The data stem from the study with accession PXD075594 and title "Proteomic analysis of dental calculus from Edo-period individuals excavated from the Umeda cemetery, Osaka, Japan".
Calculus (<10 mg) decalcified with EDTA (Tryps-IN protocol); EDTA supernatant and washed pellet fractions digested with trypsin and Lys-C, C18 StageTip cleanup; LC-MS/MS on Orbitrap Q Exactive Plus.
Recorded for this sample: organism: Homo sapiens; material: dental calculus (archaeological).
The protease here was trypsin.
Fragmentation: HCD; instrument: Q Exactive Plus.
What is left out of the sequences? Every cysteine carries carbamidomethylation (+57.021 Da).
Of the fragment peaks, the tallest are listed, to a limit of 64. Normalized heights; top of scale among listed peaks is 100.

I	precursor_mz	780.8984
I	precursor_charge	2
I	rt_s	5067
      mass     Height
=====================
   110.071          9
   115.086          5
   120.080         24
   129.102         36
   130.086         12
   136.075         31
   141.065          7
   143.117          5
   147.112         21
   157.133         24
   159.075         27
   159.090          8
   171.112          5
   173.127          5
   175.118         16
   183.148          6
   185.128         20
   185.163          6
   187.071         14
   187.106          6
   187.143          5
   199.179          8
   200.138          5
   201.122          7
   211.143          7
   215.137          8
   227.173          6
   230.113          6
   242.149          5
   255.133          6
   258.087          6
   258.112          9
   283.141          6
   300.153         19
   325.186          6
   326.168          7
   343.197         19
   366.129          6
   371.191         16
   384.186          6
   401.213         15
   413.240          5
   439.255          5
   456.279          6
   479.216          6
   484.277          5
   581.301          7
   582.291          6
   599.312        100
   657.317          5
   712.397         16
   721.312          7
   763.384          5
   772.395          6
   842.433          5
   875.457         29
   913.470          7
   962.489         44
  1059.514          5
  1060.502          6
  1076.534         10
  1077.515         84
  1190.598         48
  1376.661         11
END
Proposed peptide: LADALDSYIPTPER
P(correct): 99%
Runners-up: -
Modified residues: none
Molecular formula: C69H109N17O24
Bonds covered: 9 of 13
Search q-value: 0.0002
Observed mass: 1559.782 Da
Residues whose order the peaks leave open: L1-A2, D6-S7, P10-T11, P12-E13
Interpreted peaks: 1077.515 -> y9; 1190.598 -> y10; 962.489 -> b9; 136.075 -> imm. Y; 875.457 -> y7; 159.075 -> int. AD-28; 157.133 -> a2; 185.128 -> b2; 300.153 -> b3; 343.197 -> a4; 712.397 -> y6; 175.118 -> y1; 371.191 -> b4; 401.213 -> y3; 187.071 -> int. AD; 1376.661 -> y12; 211.143 -> int. IP; 456.279 -> a5; 384.186 -> y3-17; 183.148 -> int. IP-28; 366.129 -> int. DSY; 582.291 -> y5-17; 1059.514 -> y9-18; 484.277 -> b5